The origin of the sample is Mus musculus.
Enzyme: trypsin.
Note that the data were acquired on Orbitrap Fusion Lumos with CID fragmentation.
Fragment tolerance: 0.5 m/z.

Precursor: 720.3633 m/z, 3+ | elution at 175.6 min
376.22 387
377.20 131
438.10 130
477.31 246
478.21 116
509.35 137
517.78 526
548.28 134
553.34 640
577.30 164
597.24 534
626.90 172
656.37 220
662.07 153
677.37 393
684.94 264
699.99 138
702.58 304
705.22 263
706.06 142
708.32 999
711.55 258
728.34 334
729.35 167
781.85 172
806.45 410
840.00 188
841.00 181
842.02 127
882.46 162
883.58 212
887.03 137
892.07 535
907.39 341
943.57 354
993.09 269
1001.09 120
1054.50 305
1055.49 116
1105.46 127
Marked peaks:
577.30,y4
705.22,y5 +Q
806.45,y6 +T
907.39,y7 +T
1054.50,y8 +F
684.94,y11²⁺ +QDA
781.85,y13²⁺ +PP
597.24,b3 +[TMT6plex]-YGM[Oxidation]
1105.46,b8
553.34,b8²⁺
626.90,b9²⁺ +F
677.37,b10²⁺ +T
728.34,b11²⁺ +T
887.03,b13²⁺ +QW[Trp->Kynurenin]
943.57,b14²⁺ +L
993.09,b15²⁺ +V
706.06,y5 iso1
1055.49,y8 iso1
Assignment: [TMT6plex]-YGM[Oxidation]PPQDAFTTQW[Trp->Kynurenin]LVR
Reliability: 85%
Runners-up: -
Modifications: a TMT 6/10/11-plex tag on the N-terminus, oxidation on M3 and oxidation to kynurenine on W13
Formula: C95[13C]4H148N23[15N]O28S
Error: -1.8 ppm
Intensity explained: 48%
From protein: Chromodomain-helicase-DNA-binding protein 4 (Chd4, Q6PDQ2)
Position in protein: 1424-1439
Organism: Mus musculus